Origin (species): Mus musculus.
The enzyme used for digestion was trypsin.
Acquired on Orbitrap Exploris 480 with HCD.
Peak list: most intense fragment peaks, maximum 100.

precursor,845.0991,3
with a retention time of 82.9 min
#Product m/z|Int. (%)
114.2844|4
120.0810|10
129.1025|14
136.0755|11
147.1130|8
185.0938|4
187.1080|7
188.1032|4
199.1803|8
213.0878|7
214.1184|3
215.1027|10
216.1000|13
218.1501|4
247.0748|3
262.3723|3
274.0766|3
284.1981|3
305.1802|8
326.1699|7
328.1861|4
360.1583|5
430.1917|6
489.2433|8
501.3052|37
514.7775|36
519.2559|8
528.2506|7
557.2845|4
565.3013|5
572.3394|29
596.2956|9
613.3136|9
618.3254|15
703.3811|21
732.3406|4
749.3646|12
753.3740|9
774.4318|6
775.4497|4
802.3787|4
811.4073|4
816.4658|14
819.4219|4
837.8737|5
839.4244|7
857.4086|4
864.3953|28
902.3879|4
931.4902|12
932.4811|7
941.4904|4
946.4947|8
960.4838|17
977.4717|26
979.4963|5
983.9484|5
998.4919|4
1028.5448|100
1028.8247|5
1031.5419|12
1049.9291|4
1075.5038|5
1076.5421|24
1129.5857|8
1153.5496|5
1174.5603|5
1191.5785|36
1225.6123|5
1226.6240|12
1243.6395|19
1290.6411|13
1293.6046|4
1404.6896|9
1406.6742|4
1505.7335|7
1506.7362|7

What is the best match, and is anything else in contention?
KNFEVMDLVDVNTPDLMAPVSAK
Confidence in the match: 99%
Not ruled out: none close

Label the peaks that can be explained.
147.1130 is y1; 218.1501 is y2; 305.1802 is y3; 501.3052 is y5; 572.3394 is y6; 703.3811 is y7; 816.4658 is y8; 931.4902 is y9; 1028.5448 is y10; 514.7775 is y10²⁺; 1129.5857 is y11; 565.3013 is y11²⁺; 1243.6395 is y12; 519.2559 is b4; 618.3254 is b5; 749.3646 is b6; 864.3953 is b7; 977.4717 is b8; 489.2433 is b8²⁺; 1076.5421 is b9; 1191.5785 is b10; 596.2956 is b10²⁺; 1290.6411 is b11; 1404.6896 is b12; 1505.7335 is b13; 753.3740 is b13²⁺; 129.1025 is y1-H2O; 1225.6123 is y12-H2O; 1226.6240 is y12-NH3; 613.3136 is y12-H2O²⁺; 732.3406 is b6-NH3; 1174.5603 is b10-NH3; 839.4244 is parent-NH3³⁺; 185.0938 is internal-PD-CO; 187.1080 is internal-VS; 188.1032 is internal-NT-CO; 213.0878 is internal-PD; 214.1184 is internal-VN; 215.1027 is internal-VD; 216.1000 is internal-NT; 247.0748 is internal-MD; 326.1699 is internal-PDL; 328.1861 is internal-DLV; 360.1583 is internal-EVM; 430.1917 is internal-DVNT; 528.2506 is internal-PDLMA; 120.0810 is imm F; 1506.7362 is b13 iso1